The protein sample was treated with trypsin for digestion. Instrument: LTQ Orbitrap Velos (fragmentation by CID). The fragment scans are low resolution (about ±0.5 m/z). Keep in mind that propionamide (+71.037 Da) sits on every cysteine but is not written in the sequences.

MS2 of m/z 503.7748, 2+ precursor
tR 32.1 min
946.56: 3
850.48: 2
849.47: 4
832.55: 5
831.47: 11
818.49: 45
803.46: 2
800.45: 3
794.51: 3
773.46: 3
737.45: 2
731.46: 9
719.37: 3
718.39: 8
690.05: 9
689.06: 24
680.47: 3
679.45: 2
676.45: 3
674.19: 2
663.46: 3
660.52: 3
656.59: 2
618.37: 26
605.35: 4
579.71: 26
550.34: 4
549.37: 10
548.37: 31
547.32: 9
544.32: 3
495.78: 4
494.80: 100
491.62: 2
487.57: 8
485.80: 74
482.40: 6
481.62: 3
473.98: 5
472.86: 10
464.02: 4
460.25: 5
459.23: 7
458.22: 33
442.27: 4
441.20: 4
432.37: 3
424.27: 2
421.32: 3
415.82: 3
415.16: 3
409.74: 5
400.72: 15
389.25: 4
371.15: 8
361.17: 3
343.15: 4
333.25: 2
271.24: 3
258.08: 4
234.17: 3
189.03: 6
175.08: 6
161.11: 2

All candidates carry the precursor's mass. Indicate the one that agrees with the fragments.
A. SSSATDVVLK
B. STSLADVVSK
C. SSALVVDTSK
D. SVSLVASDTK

The peptide is STSLADVVSK (B).

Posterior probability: 0.99
Assigned peaks: 161.11 a2 | 189.03 b2 | 234.17 y2 | 258.08 b3-H2O | 333.25 y3 | 361.17 a4 | 371.15 b4-H2O | 389.25 b4 | 400.72 y8-H2O++ | 409.74 y8++ | 432.37 y4 | 494.80 p-H2O++ | 547.32 y5 | 618.37 y6 | 731.46 y7 | 773.46 b8 | 800.45 y8-H2O | 818.49 y8